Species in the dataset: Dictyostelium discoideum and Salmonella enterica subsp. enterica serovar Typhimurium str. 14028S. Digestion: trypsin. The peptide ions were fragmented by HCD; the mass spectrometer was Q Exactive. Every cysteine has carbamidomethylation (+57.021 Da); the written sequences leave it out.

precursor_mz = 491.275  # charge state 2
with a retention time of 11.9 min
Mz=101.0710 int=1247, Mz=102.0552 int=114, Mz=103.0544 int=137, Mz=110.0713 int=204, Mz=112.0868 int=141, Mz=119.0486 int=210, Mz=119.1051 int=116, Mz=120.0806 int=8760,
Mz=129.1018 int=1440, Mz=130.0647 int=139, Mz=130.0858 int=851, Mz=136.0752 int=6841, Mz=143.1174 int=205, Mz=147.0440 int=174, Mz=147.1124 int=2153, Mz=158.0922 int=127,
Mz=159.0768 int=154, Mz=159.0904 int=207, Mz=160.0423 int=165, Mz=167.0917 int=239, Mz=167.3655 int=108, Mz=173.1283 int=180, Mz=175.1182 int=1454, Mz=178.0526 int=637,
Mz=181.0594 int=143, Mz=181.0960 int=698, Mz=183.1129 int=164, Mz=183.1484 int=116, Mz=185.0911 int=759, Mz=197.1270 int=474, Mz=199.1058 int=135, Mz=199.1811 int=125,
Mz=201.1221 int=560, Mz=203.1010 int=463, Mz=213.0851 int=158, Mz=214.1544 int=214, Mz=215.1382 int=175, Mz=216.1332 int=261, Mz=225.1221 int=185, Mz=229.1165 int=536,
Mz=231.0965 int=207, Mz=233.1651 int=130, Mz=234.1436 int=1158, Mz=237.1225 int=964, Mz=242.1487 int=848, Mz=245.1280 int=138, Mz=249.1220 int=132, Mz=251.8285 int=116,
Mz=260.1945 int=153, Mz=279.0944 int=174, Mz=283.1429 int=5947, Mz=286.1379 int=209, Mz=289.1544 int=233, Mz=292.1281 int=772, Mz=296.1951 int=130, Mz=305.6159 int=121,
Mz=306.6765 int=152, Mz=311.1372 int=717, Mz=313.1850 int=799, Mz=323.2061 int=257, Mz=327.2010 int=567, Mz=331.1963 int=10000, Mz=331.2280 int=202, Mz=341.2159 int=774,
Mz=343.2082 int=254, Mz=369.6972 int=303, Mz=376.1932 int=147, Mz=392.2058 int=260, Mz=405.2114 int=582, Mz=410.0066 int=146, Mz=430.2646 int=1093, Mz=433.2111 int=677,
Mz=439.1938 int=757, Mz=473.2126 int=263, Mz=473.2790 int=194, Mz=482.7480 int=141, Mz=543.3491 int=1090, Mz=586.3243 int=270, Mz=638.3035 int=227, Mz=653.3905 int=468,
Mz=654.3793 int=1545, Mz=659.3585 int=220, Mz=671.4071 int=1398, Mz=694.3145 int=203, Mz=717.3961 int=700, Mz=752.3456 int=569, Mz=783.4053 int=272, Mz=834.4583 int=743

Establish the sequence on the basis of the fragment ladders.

Precursor (2+) at m/z 491.275: neutral mass 980.535 Da.

y-ion series, C-terminus onward, starting at 19.018 (water plus a proton):
y1 147.1124: +128.0946 = K
y2 234.1436: +87.0312 = S
y3 331.1963: +97.0527 = P
y4 430.2646: +99.0683 = V
y5 543.3491: +113.0845 = L/I
y6 671.4071: +128.0580 = Q
From the last y ion to the whole peptide (MH+): 310.14 = a gap that may be F + Y (this step gives no order)

The b series is read from the N-terminus and starts from a proton (1.007):
b2 311.1372: +310.1299 = a gap that may be F + Y (this step gives no order)
b3 439.1938: +128.0566 = Q

Putting the steps together: [310.1299 Da]QLVPSK. This is not a full sequence. I and L are not distinguished.

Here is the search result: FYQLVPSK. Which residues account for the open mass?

The gap of 310.1299 is FY, calculated 310.132.
Calculated mass 980.533 Da; observed 980.535 Da.

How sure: confident
Ion assignments:
147.11,y1
234.14,y2
331.20,y3
430.26,y4
543.35,y5
671.41,y6
311.14,b2
439.19,b3
129.10,y1-H2O
130.09,y1-NH3
216.13,y2-H2O
313.19,y3-H2O
653.39,y6-H2O
654.38,y6-NH3
327.20,y6-H2O^2
283.14,a2
185.09,internal PS
197.13,internal VP
214.15,internal QL-CO
242.15,internal QL
292.13,internal YQ
341.22,internal QLV
405.21,internal YQL
101.07,imm. Q
120.08,imm. F
136.08,imm. Y